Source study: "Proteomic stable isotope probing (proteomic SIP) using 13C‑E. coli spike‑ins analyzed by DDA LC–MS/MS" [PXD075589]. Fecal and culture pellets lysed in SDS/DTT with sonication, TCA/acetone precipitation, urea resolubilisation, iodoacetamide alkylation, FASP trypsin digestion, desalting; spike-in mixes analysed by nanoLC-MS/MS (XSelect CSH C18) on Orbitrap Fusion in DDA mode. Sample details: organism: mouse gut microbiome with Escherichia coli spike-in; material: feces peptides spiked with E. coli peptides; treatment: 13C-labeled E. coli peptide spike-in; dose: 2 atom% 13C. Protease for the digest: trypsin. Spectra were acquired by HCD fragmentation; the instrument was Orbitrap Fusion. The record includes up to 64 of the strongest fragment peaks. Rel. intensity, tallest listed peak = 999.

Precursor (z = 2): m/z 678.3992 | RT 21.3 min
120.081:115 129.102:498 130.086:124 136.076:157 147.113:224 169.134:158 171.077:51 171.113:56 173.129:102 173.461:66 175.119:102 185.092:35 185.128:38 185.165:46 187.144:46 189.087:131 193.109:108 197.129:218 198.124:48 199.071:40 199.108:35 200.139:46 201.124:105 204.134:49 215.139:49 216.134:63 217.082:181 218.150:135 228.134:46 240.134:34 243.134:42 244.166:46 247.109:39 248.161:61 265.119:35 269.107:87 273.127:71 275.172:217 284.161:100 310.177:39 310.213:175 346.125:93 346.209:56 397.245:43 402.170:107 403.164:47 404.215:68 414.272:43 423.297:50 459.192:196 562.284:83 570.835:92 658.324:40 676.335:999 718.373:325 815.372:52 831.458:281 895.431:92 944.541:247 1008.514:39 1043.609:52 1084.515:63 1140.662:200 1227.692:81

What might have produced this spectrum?
KSPVILGVSEGAAK (confidence 99%)

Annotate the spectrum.
129.102 y1-18, 130.086 y1-17, 147.113 y1, 198.124 b2-18, 199.108 b2-17, 200.139 y2-18, 201.124 y2-17, 216.134 b2, 218.150 y2, 284.161 internal SPV, 310.213 internal PVI, 346.209 y4, 397.245 internal SPVI, 423.297 internal PVIL, 562.284 y6, 570.835 y12(2+), 718.373 y8, 831.458 y9, 944.541 y10, 1043.609 y11, 1140.662 y12, 1227.692 y13